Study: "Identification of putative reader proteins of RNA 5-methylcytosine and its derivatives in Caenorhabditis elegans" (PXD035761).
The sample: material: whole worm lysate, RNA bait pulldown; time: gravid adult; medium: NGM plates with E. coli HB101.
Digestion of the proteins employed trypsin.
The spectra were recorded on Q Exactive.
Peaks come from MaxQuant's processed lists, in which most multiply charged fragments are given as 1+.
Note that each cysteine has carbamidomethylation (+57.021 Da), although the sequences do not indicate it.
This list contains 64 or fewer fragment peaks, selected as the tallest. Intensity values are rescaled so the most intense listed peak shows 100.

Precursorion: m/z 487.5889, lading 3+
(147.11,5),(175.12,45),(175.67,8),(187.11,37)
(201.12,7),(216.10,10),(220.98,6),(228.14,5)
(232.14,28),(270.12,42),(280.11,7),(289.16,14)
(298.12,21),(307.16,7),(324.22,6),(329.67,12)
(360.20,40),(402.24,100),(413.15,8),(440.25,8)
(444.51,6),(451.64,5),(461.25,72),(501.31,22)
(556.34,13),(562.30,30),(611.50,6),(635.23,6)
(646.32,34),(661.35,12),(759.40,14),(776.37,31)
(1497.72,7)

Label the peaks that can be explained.
175.12 -> y1 +R; 289.16 -> y2 +N; 402.24 -> y3 +L; 501.31 -> y4 +V; 661.35 -> y5 +C; 776.37 -> y6 +D; 556.34 -> b5; 440.25 -> b4-17

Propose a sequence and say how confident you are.
1. KITNVEDCVLNR (very strong, 99%)

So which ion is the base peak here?
The peak at m/z 402.24 is y3: the last 3 residues (LNR), charge 1+.

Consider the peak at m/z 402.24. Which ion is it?
Ion: y3. m/z: 402.24. Corresponds to the last 3 residues (LNR), charge 1+.